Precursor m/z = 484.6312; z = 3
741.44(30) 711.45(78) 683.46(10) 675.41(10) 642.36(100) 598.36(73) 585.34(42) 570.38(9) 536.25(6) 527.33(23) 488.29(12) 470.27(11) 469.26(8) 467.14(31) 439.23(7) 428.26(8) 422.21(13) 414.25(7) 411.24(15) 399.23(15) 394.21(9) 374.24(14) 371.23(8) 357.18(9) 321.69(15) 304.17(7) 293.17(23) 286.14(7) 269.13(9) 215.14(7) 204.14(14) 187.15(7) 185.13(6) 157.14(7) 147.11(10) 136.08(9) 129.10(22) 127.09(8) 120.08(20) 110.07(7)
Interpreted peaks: 147.11 -> y1 | 204.14 -> y2 | 374.24 -> y4 | 488.29 -> y5 | 585.34 -> y6 | 293.17 -> y6 2+ | 642.36 -> y7 | 321.69 -> y7 2+ | 741.44 -> y8 | 428.26 -> b4 | 527.33 -> b5 | 598.36 -> b6 | 711.45 -> b7 | 129.10 -> y1-H2O | 157.14 -> int. AL-CO | 185.13 -> int. AL | 269.13 -> int. GPN | 286.14 -> int. DAV | 357.18 -> int. DAVA | 399.23 -> int. LDAV | 439.23 -> int. PNGIG
Interpretation: KLDAVALVGPNGIGK
Confidence in the match: very strong, 99%
Also possible: none
Mods: none; Theoretical neutral mass: 1450.8508 Da; Error: +14.4 ppm; Cleavages seen: 10 of 14; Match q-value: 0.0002; Observed mass: 1450.872 Da; Residues the ladder does not order: K1-A4, G12-I13

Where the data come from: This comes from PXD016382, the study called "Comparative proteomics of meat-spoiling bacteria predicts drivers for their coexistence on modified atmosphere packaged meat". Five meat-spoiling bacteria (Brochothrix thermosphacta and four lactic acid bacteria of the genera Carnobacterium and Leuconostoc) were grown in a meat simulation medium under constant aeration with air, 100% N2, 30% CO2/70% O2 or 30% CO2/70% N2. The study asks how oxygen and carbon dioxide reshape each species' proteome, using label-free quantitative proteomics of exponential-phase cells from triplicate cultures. Conditions of this sample: material: bacterial cells; medium: meat simulation medium; time: exponential growth phase. The proteins had been digested by trypsin. Acquisition: HCD on Q Exactive HF-X.